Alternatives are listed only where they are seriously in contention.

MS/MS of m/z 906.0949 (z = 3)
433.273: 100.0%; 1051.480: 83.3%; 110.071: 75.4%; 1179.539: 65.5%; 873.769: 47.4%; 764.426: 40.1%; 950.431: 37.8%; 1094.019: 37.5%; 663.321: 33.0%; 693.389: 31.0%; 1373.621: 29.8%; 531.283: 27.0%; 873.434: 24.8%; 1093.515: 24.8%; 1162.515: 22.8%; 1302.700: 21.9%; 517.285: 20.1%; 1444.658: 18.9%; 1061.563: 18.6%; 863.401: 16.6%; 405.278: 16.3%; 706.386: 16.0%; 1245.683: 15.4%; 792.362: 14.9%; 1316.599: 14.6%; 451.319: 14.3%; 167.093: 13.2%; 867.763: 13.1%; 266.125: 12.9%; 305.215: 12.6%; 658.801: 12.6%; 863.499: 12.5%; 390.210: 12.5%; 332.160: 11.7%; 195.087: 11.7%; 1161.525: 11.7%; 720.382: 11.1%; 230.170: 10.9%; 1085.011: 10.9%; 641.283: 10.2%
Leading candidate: (tmtpro)-QPYAVS(ph)ELAGHQTSAESWGTGR
How sure: 99%
Chemical formula: C108[13C]7H176N31[15N]2O41P
Calculated monoisotopic mass: 2715.2615 Da
Backbone bonds with an ion: 14 of 21
Protein: Large ribosomal subunit protein uL4 (RPL4, P36578)
Protein's organism: Homo sapiens
Precursor neutral mass: 2715.263 Da
Residues whose order the peaks leave open: P2-Y3, S6-L8, S17-W18, G19-R22
Marked peaks: y4+ = 390.21 | y6+ = 663.32 | y6++ = 332.16 | y7+ = 792.36 | y8+ = 863.40 | y9+ = 950.43 | y10+ = 1051.48 | y11+ = 1179.54 | y12+ = 1316.60 | y12++ = 658.80 | y13+ = 1373.62 | y14+ = 1444.66 | b1+ = 433.27 | b3+ = 693.39 | b4+ = 764.43 | b5+ = 863.50 | y11-H2O+ = 1161.53 | y11-NH3+ = 1162.52 | y21-H3PO4++ = 1093.52 | b7-H3PO4+ = 1061.56 | b9-H3PO4+ = 1245.68 | b10-H3PO4+ = 1302.70 | b11-H3PO4++ = 720.38 | a1+ = 405.28 | p-H3PO4+++ = 873.43 | internal GH-CO = 167.09 | internal GH = 195.09 | internal HQ = 266.13 | immonium H = 110.07 | intact tag = 305.22 | p-H3PO4+++ M+1 = 873.77 | y21-H3PO4++ M+1 = 1094.02

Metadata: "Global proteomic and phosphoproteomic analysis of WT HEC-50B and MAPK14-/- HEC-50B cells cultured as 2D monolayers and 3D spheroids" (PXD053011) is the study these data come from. Sample: Homo sapiens. Experimental condition: strain: HEC-50B; material: cells; time: 12 days culture; extract: phosphopeptides (Fe-NTA enrichment); mixed conditions: wild type and MAPK14 knockout, 2D monolayer and 3D spheroid; fraction: 1. Protease for the digest: trypsin. MS2 spectra: HCD, acquired on Orbitrap Exploris 480.